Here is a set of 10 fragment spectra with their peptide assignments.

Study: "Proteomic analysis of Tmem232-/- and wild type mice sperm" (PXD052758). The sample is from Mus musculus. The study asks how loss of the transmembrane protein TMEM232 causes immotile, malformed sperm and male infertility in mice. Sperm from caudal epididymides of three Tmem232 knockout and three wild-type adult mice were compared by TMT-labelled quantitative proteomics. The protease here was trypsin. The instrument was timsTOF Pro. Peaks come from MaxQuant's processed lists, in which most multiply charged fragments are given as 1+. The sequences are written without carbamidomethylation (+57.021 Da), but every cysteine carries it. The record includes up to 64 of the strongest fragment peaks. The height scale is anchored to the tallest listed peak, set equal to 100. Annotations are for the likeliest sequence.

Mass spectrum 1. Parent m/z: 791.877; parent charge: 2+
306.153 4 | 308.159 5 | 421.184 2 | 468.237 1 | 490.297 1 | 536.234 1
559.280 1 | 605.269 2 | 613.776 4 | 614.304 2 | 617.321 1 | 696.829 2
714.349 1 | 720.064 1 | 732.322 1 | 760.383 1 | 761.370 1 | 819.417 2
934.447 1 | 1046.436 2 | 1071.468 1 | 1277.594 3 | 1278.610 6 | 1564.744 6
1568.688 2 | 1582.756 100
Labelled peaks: 306.153 -> y2, 421.184 -> y3, 819.417 -> y6, 934.447 -> y7, 613.776 -> y9++, 1277.594 -> b10, 605.269 -> y9-NH3++, 1582.756 -> prec
Peptide call: LKDYEDLREDMR (confidence 90%)
PTMs: none; Theoretical neutral mass: 1581.7457 Da; Cleavages seen: 5 of 11; Protein's organism: Mus musculus

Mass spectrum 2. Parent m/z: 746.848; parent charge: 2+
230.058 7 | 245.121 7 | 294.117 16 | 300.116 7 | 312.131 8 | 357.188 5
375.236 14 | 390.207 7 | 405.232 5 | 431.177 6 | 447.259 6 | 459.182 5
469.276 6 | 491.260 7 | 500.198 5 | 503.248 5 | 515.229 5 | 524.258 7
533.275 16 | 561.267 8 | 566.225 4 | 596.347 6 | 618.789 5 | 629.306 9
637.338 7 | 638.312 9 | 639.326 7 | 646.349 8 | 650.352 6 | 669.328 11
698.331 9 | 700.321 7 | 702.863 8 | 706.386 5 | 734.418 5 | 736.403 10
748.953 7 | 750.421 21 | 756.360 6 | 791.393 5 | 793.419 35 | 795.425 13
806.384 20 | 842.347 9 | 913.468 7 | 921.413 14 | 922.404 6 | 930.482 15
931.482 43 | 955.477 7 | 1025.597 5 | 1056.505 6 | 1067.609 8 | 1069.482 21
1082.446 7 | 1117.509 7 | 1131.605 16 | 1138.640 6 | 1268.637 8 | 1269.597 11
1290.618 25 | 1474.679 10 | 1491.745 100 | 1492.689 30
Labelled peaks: 533.275 -> y5, 646.349 -> y6, 806.384 -> y7, 921.413 -> y8, 312.131 -> b3, 294.117 -> b3-H2O, 1492.689 -> prec
Peptide call: SHSIFDCLESAAR (confidence 90%)
PTMs: only the fixed ones; Theoretical neutral mass: 1491.6776 Da; Cleavages seen: 5 of 12; Protein's organism: Mus musculus

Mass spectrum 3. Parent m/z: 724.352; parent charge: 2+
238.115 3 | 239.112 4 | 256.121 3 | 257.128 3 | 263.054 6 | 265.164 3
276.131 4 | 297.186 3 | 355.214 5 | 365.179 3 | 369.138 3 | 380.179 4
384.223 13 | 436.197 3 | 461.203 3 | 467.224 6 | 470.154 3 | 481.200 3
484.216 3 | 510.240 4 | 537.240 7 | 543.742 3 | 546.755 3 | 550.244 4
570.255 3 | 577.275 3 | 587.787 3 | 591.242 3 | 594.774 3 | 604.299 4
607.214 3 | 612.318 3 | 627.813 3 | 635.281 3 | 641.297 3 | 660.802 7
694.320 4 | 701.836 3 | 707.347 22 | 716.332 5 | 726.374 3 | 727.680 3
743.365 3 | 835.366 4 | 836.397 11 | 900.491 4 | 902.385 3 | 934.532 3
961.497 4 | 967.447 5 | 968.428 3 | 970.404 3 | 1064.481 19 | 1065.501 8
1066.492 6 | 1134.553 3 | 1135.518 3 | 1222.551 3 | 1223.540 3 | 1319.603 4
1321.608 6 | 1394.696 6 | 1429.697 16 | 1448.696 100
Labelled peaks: 436.197 -> y3, 537.240 -> y4, 707.347 -> y6, 836.397 -> y7, 484.216 -> y8++, 1064.481 -> y9, 1135.518 -> y10, 1222.551 -> y11, 1319.603 -> y12, 384.223 -> b4, 612.318 -> b6
Peptide call: KPSAPMEGLTTCR (confidence 99%)
PTMs: only the fixed ones; Theoretical neutral mass: 1446.6959 Da; Cleavages seen: 9 of 12; Protein's organism: Mus musculus

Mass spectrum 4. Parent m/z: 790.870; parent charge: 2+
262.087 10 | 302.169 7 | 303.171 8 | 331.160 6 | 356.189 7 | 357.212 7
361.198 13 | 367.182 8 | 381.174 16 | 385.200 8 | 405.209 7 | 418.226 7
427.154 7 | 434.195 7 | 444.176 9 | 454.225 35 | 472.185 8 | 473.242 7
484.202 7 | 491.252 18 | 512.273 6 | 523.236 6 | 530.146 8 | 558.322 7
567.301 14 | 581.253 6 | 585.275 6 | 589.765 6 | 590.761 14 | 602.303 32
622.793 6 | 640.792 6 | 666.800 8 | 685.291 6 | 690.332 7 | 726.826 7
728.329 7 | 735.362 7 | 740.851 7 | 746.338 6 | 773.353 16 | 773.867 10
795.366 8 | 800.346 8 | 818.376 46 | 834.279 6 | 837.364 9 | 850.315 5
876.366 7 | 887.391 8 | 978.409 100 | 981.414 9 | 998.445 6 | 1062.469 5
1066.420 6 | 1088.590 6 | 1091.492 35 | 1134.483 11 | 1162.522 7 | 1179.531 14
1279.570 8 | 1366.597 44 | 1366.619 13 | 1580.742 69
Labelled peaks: 602.303 -> y5, 818.376 -> y7, 978.409 -> y8, 1091.492 -> y9, 589.765 -> y10++, 1279.570 -> y11, 1366.597 -> y12, 302.169 -> b3, 585.275 -> y5-NH3, 581.253 -> y10-NH3++, 1580.742 -> prec
Peptide call: TLSTSICESGNFHK (confidence 99%)
PTMs: only the fixed ones; Theoretical neutral mass: 1579.7301 Da; Cleavages seen: 7 of 13; Protein's organism: Mus musculus

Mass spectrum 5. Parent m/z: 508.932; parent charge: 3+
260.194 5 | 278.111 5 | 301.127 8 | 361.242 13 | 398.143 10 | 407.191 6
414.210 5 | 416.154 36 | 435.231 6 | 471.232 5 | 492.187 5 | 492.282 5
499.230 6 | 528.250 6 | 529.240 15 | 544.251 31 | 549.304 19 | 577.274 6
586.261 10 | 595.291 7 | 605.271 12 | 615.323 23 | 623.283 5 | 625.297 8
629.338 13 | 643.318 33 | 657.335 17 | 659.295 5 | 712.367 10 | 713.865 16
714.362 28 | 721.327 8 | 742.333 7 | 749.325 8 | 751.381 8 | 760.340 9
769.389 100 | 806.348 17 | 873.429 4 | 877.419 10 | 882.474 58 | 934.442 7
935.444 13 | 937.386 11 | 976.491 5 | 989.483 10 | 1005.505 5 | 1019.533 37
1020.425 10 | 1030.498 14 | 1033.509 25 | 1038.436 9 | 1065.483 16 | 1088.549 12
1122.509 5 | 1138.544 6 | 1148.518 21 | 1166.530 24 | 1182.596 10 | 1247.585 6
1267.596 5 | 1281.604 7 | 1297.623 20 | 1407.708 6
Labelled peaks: 260.194 -> y2, 361.242 -> y3, 492.282 -> y4, 549.304 -> y5, 712.367 -> y6, 769.389 -> y7, 882.474 -> y8, 1019.533 -> y9, 1182.596 -> y10, 1297.623 -> y11, 643.318 -> b5, 976.491 -> b8, 1033.509 -> b9, 751.381 -> y7-H2O, 1407.708 -> y12-H2O, 1247.585 -> b11-H2O, 615.323 -> a5, 1005.505 -> a9, 278.111 -> GYG internal, 301.127 -> YH internal, 407.191 -> KDY internal, 414.210 -> YHL internal, 416.154 -> DYH internal, 471.232 -> YHLG internal, 529.240 -> DYHL internal, 544.251 -> KDYH internal
Peptide call: VKDYHLGYGMTIK (confidence 99%)
PTMs: none; Theoretical neutral mass: 1523.7806 Da; Cleavages seen: 10 of 12; Protein's organism: Mus musculus

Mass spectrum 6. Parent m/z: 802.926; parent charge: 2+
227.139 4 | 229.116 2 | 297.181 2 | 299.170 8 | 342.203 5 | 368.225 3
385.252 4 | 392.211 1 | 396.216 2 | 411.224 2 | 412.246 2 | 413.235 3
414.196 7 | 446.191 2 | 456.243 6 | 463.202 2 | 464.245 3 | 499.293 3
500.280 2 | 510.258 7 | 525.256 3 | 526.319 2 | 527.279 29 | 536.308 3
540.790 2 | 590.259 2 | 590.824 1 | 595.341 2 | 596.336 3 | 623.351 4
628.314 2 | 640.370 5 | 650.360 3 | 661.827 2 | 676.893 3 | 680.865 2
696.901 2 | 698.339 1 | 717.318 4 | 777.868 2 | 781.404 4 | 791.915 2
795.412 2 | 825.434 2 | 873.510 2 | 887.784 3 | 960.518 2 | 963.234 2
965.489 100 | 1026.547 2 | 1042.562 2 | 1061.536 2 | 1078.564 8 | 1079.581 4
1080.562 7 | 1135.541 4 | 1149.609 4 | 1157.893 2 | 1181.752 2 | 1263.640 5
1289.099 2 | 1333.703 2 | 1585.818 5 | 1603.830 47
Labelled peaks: 650.360 -> y5, 781.404 -> y6, 965.489 -> y8, 1078.564 -> y9, 1149.609 -> y10, 1263.640 -> y11, 229.116 -> b2, 342.203 -> b3, 456.243 -> b4, 527.279 -> b5, 640.370 -> b6, 1061.536 -> y9-NH3, 510.258 -> b5-NH3, 623.351 -> b6-NH3, 299.170 -> LNA internal, 463.202 -> PSMF internal
Peptide call: DLLNALPSMFINTR (confidence 99%)
PTMs: none; Theoretical neutral mass: 1603.8392 Da; Cleavages seen: 7 of 13; Protein's organism: Mus musculus

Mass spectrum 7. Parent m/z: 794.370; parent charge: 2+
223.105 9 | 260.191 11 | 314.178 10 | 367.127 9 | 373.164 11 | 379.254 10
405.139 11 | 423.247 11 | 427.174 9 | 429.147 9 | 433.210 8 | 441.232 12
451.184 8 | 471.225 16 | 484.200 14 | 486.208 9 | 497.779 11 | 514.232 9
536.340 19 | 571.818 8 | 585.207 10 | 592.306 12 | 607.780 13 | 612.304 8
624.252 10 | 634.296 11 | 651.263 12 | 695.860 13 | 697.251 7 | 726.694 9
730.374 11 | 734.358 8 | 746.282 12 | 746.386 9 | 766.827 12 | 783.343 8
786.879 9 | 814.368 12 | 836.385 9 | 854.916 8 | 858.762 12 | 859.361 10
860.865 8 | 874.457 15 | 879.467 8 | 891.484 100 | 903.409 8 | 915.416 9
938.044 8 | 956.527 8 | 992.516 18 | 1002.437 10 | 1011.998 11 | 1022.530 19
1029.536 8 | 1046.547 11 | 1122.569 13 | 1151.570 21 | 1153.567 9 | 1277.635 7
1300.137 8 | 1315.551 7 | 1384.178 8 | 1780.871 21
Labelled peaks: 536.340 -> y4, 891.484 -> y7, 1022.530 -> y8, 1151.570 -> y9, 697.251 -> b6, 874.457 -> y7-NH3, 223.105 -> a2
Peptide call: SYGEEMPEEIYLK (confidence 90%)
PTMs: none; Theoretical neutral mass: 1586.7174 Da; Cleavages seen: 4 of 12; Protein's organism: Mus musculus

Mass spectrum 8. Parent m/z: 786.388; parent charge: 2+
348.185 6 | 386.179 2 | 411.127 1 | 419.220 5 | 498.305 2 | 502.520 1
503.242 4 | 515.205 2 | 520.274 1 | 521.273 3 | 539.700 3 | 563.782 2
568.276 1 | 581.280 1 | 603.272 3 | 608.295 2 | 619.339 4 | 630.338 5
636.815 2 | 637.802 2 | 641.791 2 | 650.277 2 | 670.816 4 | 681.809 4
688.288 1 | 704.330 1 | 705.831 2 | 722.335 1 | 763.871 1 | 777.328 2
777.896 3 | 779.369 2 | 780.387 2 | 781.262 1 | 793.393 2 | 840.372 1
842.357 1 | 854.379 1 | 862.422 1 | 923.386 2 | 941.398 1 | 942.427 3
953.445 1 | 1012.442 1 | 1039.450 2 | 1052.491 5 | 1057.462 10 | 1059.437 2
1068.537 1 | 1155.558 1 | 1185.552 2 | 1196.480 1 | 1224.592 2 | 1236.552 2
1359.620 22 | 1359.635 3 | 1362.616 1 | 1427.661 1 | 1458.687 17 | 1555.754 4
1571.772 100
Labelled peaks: 348.185 -> y3, 419.220 -> y4, 520.274 -> y5, 619.339 -> y6, 779.369 -> y7, 942.427 -> y8, 1057.462 -> y9, 1185.552 -> y10, 1359.620 -> y12, 1458.687 -> y13, 630.338 -> b6, 953.445 -> b8, 1052.491 -> b9, 1224.592 -> b11, 503.242 -> y5-NH3, 1039.450 -> y9-H2O, 568.276 -> b10-H2O++, 704.330 -> b13-H2O++, 1571.772 -> prec
Peptide call: IVSSKDYCVTANSK (confidence 99%)
PTMs: only the fixed ones; Theoretical neutral mass: 1570.7661 Da; Cleavages seen: 10 of 13; Protein's organism: Mus musculus

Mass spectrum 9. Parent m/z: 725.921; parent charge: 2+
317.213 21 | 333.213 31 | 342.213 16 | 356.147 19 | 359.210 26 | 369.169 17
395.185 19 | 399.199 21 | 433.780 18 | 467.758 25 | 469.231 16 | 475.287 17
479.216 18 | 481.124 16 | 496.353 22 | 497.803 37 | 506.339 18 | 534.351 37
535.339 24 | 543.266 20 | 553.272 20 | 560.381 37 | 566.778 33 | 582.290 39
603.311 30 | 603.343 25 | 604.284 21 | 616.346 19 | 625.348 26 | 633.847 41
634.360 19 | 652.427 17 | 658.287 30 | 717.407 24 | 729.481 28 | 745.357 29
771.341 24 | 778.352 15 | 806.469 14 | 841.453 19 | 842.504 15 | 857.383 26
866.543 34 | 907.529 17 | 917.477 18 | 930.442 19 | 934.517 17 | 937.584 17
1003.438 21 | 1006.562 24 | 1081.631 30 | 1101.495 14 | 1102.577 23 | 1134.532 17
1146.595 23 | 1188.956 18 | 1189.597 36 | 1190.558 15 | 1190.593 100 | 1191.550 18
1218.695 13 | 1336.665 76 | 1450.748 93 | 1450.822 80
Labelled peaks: 333.213 -> y3, 729.481 -> y7, 866.543 -> y8, 433.780 -> y8++, 937.584 -> y9, 497.803 -> y10++, 1081.631 -> y11, 625.348 -> y13-NH3++, 717.407 -> prec-NH3++
Peptide call: LAQGSGAHGLLIVSK (confidence 90%)
PTMs: none; Theoretical neutral mass: 1449.8304 Da; Cleavages seen: 6 of 14; Protein's organism: Mus musculus

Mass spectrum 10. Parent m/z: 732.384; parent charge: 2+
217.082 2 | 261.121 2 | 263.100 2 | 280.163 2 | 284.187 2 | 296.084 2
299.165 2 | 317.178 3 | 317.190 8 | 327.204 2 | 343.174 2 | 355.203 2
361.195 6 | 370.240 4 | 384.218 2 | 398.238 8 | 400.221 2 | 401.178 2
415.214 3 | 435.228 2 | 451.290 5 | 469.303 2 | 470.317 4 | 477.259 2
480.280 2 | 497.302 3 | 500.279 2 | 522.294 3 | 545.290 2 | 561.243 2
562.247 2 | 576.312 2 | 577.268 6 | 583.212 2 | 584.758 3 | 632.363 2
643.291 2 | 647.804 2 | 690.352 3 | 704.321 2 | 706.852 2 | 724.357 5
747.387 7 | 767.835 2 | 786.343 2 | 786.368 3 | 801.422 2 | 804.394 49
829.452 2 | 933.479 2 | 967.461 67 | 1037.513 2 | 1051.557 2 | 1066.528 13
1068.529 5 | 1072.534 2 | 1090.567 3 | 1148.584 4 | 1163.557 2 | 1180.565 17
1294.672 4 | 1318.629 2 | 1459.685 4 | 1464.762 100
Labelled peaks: 361.195 -> y2, 577.268 -> y4, 690.352 -> y5, 747.387 -> y6, 804.394 -> y7, 967.461 -> y8, 1066.528 -> y9, 1180.565 -> y10, 398.238 -> b4, 497.302 -> b5, 786.368 -> y7-H2O, 1163.557 -> y10-NH3, 480.280 -> b5-NH3, 370.240 -> a4, 217.082 -> SE internal
Peptide call: AVLNVYGGLSEWR (confidence 99%)
PTMs: none; Theoretical neutral mass: 1462.7569 Da; Cleavages seen: 8 of 12; Protein's organism: Mus musculus